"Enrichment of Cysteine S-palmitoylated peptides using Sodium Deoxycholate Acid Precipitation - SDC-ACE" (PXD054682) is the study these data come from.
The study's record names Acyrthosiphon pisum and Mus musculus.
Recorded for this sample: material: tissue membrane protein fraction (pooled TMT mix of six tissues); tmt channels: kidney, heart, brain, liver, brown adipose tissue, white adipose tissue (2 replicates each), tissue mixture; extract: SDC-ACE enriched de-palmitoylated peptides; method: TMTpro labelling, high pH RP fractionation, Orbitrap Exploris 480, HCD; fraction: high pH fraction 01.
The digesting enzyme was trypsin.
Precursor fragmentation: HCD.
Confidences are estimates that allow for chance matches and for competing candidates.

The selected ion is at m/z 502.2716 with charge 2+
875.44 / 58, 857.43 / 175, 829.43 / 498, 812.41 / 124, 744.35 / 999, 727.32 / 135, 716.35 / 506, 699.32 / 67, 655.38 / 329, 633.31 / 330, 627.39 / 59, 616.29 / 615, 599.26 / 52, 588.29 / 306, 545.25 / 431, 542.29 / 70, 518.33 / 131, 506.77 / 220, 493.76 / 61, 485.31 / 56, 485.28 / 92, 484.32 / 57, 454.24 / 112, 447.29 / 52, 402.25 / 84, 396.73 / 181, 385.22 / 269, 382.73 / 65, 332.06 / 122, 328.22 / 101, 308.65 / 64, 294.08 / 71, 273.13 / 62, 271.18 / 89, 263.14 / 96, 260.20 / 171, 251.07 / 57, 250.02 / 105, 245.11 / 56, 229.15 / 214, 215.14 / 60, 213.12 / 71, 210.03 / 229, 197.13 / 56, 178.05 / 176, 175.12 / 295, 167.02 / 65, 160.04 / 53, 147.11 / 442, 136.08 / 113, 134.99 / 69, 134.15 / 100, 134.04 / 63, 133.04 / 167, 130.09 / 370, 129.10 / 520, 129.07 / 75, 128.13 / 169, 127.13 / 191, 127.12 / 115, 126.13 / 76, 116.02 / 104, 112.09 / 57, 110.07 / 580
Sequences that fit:
1. RLDC(cam)AQLK	95%
Mods: carbamidomethylation on C4; Explained intensity: 51%; Cleavages seen: 5 of 7; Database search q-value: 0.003; Source protein: 2',3'-cyclic-nucleotide 3'-phosphodiesterase (Cnp, P16330); Protein positions: 154-161; Organism: Mus musculus; Observed mass: 1002.529 Da; Residues whose order the peaks leave open: R1-D3
Assignments:
  147.11 y(1)
  260.20 y(2)
  385.22 b(3)
  545.25 b(4)
  273.13 b(4)^2
  616.29 b(5)
  308.65 b(5)^2
  744.35 b(6)
  857.43 b(7)
  129.10 y(1)-H2O
  130.09 y(1)-NH3
  599.26 b(5)-NH3
  727.32 b(6)-NH3
  588.29 a(5)
  716.35 a(6)
  829.43 a(7)
  493.76 precursor-NH3^2
  112.09 immonium R-NH3
  133.04 immonium C(cam)